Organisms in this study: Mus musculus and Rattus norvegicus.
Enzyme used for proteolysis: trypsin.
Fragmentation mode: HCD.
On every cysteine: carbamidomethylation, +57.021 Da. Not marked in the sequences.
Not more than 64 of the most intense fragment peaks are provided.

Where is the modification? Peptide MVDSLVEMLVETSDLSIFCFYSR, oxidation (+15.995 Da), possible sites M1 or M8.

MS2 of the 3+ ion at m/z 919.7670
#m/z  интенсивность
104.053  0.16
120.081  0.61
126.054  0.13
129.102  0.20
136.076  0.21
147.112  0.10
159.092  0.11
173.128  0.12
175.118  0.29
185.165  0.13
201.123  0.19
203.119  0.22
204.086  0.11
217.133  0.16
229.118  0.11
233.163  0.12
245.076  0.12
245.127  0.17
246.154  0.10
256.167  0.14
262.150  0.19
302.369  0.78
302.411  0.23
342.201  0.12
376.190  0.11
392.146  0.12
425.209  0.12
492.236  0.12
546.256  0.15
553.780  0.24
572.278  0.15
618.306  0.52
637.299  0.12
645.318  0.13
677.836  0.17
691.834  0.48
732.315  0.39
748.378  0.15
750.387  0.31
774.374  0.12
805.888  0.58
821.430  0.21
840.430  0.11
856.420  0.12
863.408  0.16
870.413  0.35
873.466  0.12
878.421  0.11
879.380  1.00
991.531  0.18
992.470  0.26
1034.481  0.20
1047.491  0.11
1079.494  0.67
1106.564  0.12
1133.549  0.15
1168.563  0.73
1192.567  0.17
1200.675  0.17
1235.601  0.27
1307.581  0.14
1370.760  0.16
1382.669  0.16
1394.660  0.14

The modification is located at M8, i.e. MVDSLVEM[Oxidation]LVETSDLSIFCFYSR. The ion evidence from b5 at 546.256 and b7 at 774.374 matches a modified M8 and not a modification on M1.

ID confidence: 99%
Ion assignments:
mz,ion
175.12,y1
262.15,y2
425.21,y3
572.28,y4
732.32,y5
879.38,y6
992.47,y7
1079.49,y8
1192.57,y9
1307.58,y10
1394.66,y11
546.26,b5
645.32,b6
774.37,b7
1034.48,b9
1133.55,b10
245.13,y2-17
203.12,a2
342.20,int(LVE)
104.05,imm(M)
120.08,imm(F)
136.08,imm(Y)